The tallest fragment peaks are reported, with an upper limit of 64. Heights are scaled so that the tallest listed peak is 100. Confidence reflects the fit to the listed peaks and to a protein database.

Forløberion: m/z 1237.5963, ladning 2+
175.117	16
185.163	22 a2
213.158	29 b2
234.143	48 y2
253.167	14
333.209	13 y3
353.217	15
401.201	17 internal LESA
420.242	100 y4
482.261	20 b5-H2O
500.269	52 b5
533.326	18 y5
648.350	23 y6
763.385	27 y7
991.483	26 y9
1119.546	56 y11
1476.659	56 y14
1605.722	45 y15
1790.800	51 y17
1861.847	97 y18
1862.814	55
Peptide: VLESAIANAENNEGADIDDLSVSK - very high, 99%
Formula: C102H168N28O43; Precursor mass error: -1.6 ppm; Share of listed intensity explained: 88%; Precursor neutral mass: 2473.178 Da

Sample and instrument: Proteins were digested with trypsin. The instrument was Q Exactive.